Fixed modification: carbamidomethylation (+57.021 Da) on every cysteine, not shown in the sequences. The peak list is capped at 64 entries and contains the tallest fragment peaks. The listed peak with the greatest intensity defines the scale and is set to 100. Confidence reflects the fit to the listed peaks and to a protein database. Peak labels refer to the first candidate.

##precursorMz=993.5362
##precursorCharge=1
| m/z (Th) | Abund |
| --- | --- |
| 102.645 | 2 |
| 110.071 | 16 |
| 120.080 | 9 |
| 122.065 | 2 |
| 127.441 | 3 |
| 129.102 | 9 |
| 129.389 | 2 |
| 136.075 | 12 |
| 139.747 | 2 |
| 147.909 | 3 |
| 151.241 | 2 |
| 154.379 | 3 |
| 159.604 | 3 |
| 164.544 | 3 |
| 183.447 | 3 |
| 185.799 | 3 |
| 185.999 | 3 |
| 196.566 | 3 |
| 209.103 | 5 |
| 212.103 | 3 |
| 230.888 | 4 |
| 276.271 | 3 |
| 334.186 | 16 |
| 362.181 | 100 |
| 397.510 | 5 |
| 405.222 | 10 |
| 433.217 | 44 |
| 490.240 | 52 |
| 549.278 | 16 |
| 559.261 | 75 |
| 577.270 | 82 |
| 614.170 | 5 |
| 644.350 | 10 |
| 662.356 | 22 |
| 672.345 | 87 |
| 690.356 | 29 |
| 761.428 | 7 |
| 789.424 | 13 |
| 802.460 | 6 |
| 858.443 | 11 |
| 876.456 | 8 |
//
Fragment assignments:
362.18: b3 +(-17.03)-QLH
433.22: b4 +A
490.24: b5 +G
577.27: b6 +S
690.36: b7 +L
789.42: b8 +V
876.46: b9 +S
559.26: b6-H2O
672.35: b7-H2O
858.44: b9-H2O
334.19: a3
405.22: a4
549.28: a6
662.36: a7
761.43: a8
209.10: HA internal
110.07: Imm-H
Candidate sequences:
#1 (-17.03)-QLHAGSLVSV, 99%
Monoisotopic mass: 992.5291 Da
Precursor error: -0.2 ppm
Intensity explained: 85%
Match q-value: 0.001
Measured neutral mass: 992.529 Da
Stretches of unproven order: Q1-H3

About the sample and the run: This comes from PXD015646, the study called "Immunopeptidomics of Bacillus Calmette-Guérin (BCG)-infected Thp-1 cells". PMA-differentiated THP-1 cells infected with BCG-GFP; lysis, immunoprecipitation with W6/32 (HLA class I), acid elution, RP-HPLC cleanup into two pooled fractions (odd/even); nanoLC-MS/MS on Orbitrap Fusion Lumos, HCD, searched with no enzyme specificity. Experimental condition: organism: Homo sapiens infected with Mycobacterium bovis BCG; strain: THP-1; material: macrophage-like cells (PMA-differentiated); treatment: infection with BCG-GFP; extract: HLA class I-bound peptides (W6/32 immunoprecipitation); fraction: pooled odd HPLC fractions. No protease digestion was performed before the peptides were measured. Measurements were performed with Orbitrap Fusion Lumos as the instrument.